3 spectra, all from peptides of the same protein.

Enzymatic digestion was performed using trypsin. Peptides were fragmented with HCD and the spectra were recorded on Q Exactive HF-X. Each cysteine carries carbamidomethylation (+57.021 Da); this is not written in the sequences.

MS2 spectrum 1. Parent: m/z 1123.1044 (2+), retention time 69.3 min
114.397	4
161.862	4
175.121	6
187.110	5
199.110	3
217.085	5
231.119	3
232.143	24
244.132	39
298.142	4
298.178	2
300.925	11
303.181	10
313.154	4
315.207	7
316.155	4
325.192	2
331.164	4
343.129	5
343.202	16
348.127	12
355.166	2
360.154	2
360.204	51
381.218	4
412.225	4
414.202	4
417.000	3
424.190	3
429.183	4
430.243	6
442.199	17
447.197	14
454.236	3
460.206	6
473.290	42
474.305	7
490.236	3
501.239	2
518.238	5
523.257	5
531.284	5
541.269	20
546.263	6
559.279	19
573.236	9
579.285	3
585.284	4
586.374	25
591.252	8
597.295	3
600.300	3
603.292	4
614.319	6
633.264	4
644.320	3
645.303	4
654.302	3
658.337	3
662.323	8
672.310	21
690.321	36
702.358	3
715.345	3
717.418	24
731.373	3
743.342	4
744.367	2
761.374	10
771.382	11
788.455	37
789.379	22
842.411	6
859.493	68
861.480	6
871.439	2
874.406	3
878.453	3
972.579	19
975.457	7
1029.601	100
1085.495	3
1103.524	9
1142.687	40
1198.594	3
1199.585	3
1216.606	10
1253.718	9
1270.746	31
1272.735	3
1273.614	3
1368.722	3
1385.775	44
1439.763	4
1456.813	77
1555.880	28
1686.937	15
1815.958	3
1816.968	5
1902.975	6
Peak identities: y1 +R at 175.121; y2 +G at 232.143; y3 +A at 303.181; y4 +G at 360.204; y5 +L at 473.290; y6 +I at 586.374; y7 +M at 717.418; y8 +A at 788.455; y9 +A at 859.493; y10 +I at 972.579; y11 +G at 1029.601; y12 +L at 1142.687; y13 +Q at 1270.746; y14 +D at 1385.775; y15 +A at 1456.813; y16 +V at 1555.880; y17 +M at 1686.937; y18 +E at 1815.958; b3 +SGV at 244.132; b4 +V at 343.202; b6 +SE at 559.279; b7 +M at 690.321; b10 +VAD at 975.457; b11 +Q at 1103.524; b12 +L at 1216.606; b13 +G at 1273.614; y13-NH3 at 1253.718; b4-H2O at 325.192; b5-H2O at 412.225; b6-H2O at 541.269; b7-H2O at 672.310; b8-H2O at 771.382; b9-H2O at 842.411; b12-H2O at 1198.594; b12-NH3 at 1199.585; a4 at 315.207; a6 at 531.284; a7 at 662.323; int(VS) at 187.110; int(SE) at 217.085; int(MV) at 231.119; int(VSE-H2O) at 298.142; int(VSE) at 316.155; int(SEM) at 348.127; int(VADQ) at 414.202; int(VSEM) at 447.197; y18 isotope at 1816.968
First choice: SGVVSEMVADQLGIAAMILGAGR
Assignment confidence: firm, 99%

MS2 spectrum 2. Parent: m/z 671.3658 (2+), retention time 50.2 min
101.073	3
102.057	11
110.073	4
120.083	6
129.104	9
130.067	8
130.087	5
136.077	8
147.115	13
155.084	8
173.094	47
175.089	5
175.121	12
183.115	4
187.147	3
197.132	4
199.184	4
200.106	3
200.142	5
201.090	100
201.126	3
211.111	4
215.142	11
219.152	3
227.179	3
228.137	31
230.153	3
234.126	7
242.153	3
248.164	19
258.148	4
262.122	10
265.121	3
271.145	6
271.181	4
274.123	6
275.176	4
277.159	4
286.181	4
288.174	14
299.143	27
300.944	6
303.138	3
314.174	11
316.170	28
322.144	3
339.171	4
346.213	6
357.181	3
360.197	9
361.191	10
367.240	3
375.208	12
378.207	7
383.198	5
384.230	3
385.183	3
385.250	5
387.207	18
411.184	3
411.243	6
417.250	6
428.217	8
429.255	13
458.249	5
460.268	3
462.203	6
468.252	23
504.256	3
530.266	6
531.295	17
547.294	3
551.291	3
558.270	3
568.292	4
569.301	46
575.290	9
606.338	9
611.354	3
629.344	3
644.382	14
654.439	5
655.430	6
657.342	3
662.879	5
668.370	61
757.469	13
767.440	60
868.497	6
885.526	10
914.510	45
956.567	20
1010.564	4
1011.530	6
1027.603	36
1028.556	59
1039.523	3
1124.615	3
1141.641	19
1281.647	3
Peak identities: y1 +K at 147.115; y2 +T at 248.164; y4 +GY at 468.252; y5 +T at 569.301; y6 +V at 668.370; y7 +V at 767.440; y8 +F at 914.510; y9 +N at 1028.556; y10 +I at 1141.641; b2 +AE at 201.090; b3 +I at 314.174; b4 +N at 428.217; b5 +F at 575.290; y1-H2O at 129.104; y1-NH3 at 130.087; y2-H2O at 230.153; y5-H2O at 551.291; y9-NH3 at 1011.530; y10-NH3 at 1124.615; a2 at 173.094; a3 at 286.181; a5 at 547.294; int(VT-H2O) at 183.115; int(IN-CO) at 200.142; int(VT) at 201.126; int(IN) at 228.137; int(NF-CO) at 234.126; int(VTG) at 258.148; int(NF) at 262.122; int(YT) at 265.121; int(TGY) at 322.144; int(EIN-H2O) at 339.171; int(EIN) at 357.181; int(NFV) at 361.191; int(INF) at 375.208; int(EINF) at 504.256; E immonium at 102.057; F immonium at 120.083; Y immonium at 136.077
First choice: AEINFVVTGYTK
Assignment confidence: firm, 99%

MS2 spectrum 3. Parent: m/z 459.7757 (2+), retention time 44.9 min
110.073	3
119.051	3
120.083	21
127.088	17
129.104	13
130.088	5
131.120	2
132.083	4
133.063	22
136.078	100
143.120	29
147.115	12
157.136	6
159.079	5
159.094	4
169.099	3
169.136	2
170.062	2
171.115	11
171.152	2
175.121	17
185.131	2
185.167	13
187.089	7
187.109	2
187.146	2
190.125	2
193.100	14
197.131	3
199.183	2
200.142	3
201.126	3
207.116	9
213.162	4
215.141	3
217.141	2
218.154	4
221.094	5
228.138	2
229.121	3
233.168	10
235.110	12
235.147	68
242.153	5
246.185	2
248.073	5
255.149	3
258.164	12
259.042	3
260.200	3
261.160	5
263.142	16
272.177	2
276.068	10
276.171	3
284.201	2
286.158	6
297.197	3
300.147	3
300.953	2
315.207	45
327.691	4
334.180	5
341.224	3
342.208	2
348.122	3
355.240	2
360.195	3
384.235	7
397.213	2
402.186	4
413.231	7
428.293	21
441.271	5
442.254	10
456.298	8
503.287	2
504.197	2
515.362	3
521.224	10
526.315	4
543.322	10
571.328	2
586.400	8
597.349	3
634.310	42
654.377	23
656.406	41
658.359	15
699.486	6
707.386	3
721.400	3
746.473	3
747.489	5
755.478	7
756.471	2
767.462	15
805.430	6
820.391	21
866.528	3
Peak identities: y1 +K at 147.115; y2 +A at 218.154; y3 +P at 315.207; y4 +L at 428.293; y5 +D at 543.322; y6 +I at 656.406; y7 +V at 755.478; b2 +YV at 263.142; y1-H2O at 129.104; y1-NH3 at 130.088; y2-H2O at 200.142; y2-NH3 at 201.126; y3-H2O at 297.197; a2 at 235.147; int(IDL) at 342.208; int(DLPA) at 397.213; Y immonium at 136.078
First choice: YVIDLPAK
Assignment confidence: firm, 99%

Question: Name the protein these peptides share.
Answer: Pyrimidine-nucleoside phosphorylase (RAK27_09365, A0AAW9JZE4, Carnobacterium maltaromaticum).

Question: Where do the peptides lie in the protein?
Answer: AEINFVVTGYTK (19-30), YVIDLPAK (334-341), SGVVSEMVADQLGIAAMILGAGR (343-365).

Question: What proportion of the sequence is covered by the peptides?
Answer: A total of 43 of 433 residues (10%).